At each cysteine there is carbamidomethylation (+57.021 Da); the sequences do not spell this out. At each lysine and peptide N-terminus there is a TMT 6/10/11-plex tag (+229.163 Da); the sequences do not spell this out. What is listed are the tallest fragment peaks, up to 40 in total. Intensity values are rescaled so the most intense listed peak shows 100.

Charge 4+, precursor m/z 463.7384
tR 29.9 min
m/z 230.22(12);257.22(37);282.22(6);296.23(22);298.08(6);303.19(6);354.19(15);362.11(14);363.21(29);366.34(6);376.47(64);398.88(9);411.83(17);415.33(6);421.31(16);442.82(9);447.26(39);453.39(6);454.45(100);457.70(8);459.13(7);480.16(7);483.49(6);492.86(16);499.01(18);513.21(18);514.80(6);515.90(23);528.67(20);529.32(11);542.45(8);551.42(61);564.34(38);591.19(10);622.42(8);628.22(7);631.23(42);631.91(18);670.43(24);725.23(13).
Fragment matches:
513.21	y2
257.22	y2 2+
628.22	y3
725.23	y4
363.21	y4 2+
398.88	y5 2+
480.16	y6 2+
515.90	y7 2+
551.42	y8 2+
631.23	y9 2+
421.31	y9 3+
591.19	b3
296.23	b3 2+
411.83	b5 2+
528.67	b7 2+
564.34	b8 2+
670.43	b10 2+
447.26	b6 2+ or b10 3+
Putative peptide: SHHCAAYAPDHK [0.99]
PTMs: only the fixed ones | Chemical formula: C75[13C]8H124N22[15N]2O22S | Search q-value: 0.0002 | Protein: Uncharacterized protein (PAPYR_7772, A0ABQ8UHE5) | Residues: 638-649 | Measured neutral mass: 1850.924 Da

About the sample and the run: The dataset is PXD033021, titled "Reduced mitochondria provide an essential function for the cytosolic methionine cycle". Species: Paratrimastix pyriformis. Conditions of this sample: material: cells; tmt channels: differential centrifugation subcellular fractions (LOPIT). Digested with trypsin. The fragmentation method was CID, and the measurements were made on Orbitrap Fusion. Fragment m/z values are accurate only to about 0.5.